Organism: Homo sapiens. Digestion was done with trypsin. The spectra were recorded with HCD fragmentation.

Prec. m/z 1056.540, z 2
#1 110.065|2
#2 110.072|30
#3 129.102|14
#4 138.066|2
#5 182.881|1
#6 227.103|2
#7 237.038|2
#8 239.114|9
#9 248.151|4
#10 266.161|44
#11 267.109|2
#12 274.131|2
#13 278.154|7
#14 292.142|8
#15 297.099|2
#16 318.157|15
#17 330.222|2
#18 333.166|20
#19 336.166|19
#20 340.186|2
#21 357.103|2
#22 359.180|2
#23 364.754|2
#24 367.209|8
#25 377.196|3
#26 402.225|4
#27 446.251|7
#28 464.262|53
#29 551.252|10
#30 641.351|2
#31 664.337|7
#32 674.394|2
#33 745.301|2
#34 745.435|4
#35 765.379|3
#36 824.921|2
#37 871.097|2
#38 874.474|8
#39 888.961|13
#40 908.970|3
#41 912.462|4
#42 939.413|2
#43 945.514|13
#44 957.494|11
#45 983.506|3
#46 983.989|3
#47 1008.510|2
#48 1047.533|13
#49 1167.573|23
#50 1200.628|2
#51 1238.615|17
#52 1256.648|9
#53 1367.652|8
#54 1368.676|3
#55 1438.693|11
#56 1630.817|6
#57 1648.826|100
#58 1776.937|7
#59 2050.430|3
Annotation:
m/z 110.072: immonium H
m/z 129.102: y1-18
m/z 239.114: internal TH
m/z 266.161: internal HK
m/z 278.154: y2
m/z 318.157: b3-18
m/z 336.166: b3
m/z 367.209: internal THK
m/z 446.251: b4-18
m/z 464.262: b4
m/z 551.252: y5
m/z 664.337: y6
m/z 674.394: b6
m/z 745.435: b7
m/z 765.379: y7
m/z 824.921: y16(2+)
m/z 874.474: b8
m/z 888.961: y17(2+)
m/z 908.970: b18-18(2+)
m/z 912.462: y8
m/z 945.514: b9
m/z 957.494: y18(2+)
m/z 983.506: y9
m/z 1047.533: p-18(2+)
m/z 1167.573: y11
m/z 1200.628: b12
m/z 1238.615: y12
m/z 1367.652: y13
m/z 1438.693: y14
m/z 1630.817: y16-18
m/z 1648.826: y16
m/z 1776.937: y17
Top hit: PTHKPIAEAPSAFTLGSEMK
Confidence: high
Mods: none
Intensity explained: 84%
Backbone bonds with an ion: 13 of 19